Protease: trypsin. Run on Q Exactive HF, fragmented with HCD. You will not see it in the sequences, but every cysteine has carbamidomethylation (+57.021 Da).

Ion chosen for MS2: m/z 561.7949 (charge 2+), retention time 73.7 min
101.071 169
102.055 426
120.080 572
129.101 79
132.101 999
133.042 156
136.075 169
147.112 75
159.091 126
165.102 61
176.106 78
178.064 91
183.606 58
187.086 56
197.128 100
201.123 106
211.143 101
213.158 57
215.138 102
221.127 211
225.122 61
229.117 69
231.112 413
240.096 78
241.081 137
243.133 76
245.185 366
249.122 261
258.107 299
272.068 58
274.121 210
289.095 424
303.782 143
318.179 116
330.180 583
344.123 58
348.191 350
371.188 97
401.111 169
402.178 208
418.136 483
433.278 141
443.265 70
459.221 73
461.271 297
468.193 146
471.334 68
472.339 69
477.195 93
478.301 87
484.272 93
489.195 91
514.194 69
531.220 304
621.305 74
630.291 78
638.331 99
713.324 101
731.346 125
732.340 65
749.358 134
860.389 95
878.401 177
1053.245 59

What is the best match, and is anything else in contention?
FTVLCQELL [firm]

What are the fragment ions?
132.101  y1+
330.180  b3-H2O+
120.080  imm F
418.136  internal CQE
102.055  imm E
289.095  internal CQ
231.112  b2-H2O+
245.185  y2+
348.191  b3+
531.220  internal LCQE
258.107  internal QE
461.271  b4+
249.122  b2+
221.127  a2+
274.121  internal LC
402.178  internal LCQ
878.401  b7+
101.071  imm Q
133.042  imm C(cam)
433.278  a4+
749.358  b6+
731.346  b6-H2O+
201.123  internal TV
215.138  internal EL-CO
371.188  internal QEL
860.389  b7-H2O+
484.272  y4-H2O+
240.096  internal QE-H2O
243.133  internal EL
621.305  b5+
443.265  b4-H2O+
732.340  b6-NH3+
225.122  internal EL-H2O
213.158  internal VL

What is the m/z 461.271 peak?
m/z 461.271 corresponds to b4+, i.e. the first 4 residues (FTVL), charge 1+.

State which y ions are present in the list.
y1 and y2.

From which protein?
Acidic mammalian chitinase-like (LOC116307680, A0A6P8J1N3, Actinia tenebrosa), residues 158 to 166 (other genes whose proteins hold it: 1).